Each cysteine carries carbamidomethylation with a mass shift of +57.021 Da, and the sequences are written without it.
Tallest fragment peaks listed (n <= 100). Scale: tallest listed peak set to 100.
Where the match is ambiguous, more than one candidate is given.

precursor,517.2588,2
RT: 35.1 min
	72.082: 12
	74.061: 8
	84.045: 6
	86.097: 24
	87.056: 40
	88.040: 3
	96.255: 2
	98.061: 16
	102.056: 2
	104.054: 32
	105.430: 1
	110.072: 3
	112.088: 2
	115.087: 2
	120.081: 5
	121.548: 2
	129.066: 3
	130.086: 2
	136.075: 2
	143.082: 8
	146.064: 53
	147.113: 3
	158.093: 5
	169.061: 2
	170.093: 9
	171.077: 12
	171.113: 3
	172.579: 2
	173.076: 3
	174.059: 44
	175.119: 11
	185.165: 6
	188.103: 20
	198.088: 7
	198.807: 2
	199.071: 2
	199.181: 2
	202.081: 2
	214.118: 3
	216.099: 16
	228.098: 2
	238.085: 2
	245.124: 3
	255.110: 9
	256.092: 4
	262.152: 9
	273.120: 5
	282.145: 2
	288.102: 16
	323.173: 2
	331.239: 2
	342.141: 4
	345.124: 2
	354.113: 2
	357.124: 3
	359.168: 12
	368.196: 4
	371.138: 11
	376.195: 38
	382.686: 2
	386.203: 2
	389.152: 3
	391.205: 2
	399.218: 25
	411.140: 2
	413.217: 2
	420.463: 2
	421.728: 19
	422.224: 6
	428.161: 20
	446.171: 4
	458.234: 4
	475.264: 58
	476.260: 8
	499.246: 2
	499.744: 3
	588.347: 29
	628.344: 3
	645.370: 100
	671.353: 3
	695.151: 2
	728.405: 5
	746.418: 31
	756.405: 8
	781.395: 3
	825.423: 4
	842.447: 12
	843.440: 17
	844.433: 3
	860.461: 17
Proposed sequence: (+42.01)-MNTGLVNSR
P(correct): 0.99
Alternative assignments: none
Calculated monoisotopic mass: 1032.5022 Da
Explained intensity: 78%
Source protein: Arginase (FUG_LOCUS562260, A0A2H3H1L9)
Observed mass: 1032.503 Da
Peak assignments:
y1	175.119
y2	262.152
y3	376.195
y4	475.264
y5	588.347
y6	645.370
y7	746.418
y8	860.461
b1	174.059
b2	288.102
b3	389.152
b4	446.171
y1-NH3	158.093
y2-NH3	245.124
y3-NH3	359.168
y4-NH3	458.234
y6-NH3	628.344
y7-H2O	728.405
y8-H2O	842.447
y8-NH3	843.440
y8-H2O²⁺	421.728
y8-NH3²⁺	422.224
b3-H2O	371.138
b4-H2O	428.161
a1	146.064
GL internal	171.113
NT-CO internal	188.103
NT-H2O internal	198.088
NS internal	202.081
VN internal	214.118
NT internal	216.099
NTG-H2O internal	255.110
NTG internal	273.120
NTGL internal	386.203
V immonium	72.082
T immonium	74.061
L/I immonium	86.097
N immonium	87.056
M immonium	104.054
R-NH3 immonium	112.088

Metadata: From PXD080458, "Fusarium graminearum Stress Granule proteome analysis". Species: Fusarium graminearum. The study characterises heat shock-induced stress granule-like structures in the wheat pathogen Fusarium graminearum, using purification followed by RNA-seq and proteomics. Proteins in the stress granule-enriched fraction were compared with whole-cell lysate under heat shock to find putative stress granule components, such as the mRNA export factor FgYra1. Sample details: extract: stress granule-enriched fraction. Proteolytic enzyme: trypsin. The experiment used Q Exactive as its mass spectrometer.